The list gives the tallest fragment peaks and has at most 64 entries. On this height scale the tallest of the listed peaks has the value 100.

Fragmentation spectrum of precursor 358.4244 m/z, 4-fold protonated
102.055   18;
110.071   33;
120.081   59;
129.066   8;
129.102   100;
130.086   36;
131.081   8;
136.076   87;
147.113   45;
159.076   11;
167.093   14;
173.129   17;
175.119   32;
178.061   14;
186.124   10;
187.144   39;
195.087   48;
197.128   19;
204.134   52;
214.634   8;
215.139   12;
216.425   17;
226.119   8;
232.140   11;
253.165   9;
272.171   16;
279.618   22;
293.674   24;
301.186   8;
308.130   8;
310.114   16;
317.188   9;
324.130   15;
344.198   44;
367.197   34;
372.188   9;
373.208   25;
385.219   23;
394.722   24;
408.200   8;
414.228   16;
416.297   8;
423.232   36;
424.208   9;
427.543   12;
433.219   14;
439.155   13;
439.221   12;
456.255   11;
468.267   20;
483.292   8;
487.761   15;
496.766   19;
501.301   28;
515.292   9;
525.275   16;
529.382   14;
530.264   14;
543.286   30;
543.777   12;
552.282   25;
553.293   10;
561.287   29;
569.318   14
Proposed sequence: N[+0.9840]GHEFGTTTGRPR (probable)
Chemical formula: C59H91N21O21
Theoretical neutral mass: 1429.6698 Da
Share of listed intensity explained: 34%
Backbone bonds with an ion: 9 of 12
Precursor neutral mass: 1429.668 Da
Annotation: 120.081 is immonium F, 344.198 is y(6)^2+, 423.232 is y(8)^2+, 110.071 is immonium H, 175.119 is y(1), 561.287 is y(10)^2+, 552.282 is y(10)-18^2+, 293.674 is y(5)^2+, 394.722 is y(7)^2+, 468.267 is y(4)-17, 496.766 is y(9)^2+, 102.055 is immonium E, 414.228 is y(8)-18^2+, 272.171 is y(2), 310.114 is b(3), 324.130 is int. GHE, 487.761 is y(9)-18^2+, 569.318 is y(5)-17, 439.155 is b(4), 439.221 is y(12)^3+

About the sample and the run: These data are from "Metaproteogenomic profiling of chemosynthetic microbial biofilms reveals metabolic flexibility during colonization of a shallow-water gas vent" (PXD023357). Metaproteogenomic study of filamentous chemosynthetic microbial biofilms at a shallow-water CO2/H2S gas vent, comparing a young biofilm (grown 4 days on glass slides) with an established filament community on rocks. One sample of each stage was analysed by label-free metaproteomics, with metagenomes used for protein identification. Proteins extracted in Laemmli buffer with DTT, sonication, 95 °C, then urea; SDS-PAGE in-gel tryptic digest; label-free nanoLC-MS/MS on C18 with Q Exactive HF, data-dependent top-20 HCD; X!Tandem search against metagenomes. Digested with trypsin.